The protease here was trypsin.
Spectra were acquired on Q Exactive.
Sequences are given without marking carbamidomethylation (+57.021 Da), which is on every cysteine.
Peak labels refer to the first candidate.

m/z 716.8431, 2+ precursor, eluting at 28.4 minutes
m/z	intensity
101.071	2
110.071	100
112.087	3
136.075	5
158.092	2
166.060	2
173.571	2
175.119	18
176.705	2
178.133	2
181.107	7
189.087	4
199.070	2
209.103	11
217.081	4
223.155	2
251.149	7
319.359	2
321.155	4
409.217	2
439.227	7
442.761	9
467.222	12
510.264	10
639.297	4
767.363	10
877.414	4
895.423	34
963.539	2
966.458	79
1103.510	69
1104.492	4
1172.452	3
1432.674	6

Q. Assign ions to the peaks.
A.
y1 +R 175.12
y3 +AY 409.22
y4 +T 510.26
y6 +QE 767.36
y7 +Q 895.42
y8 +A 966.46
y9 +H 1103.51
b2 +DT 217.08
b4 +LH 467.22
y1-NH3 158.09
y2-NH3 321.16
y7-H2O 877.41
b2-H2O 199.07
a2 189.09
a4 439.23
parent 1432.67
internal HA-CO 181.11
internal HA 209.10
internal LH-CO 223.16
internal LH 251.15
immonium Q 101.07
immonium H 110.07
immonium R-NH3 112.09
immonium Y 136.08

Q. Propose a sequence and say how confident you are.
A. DTLHAQQETAYR (confident, 99%)

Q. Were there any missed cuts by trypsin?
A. No, none.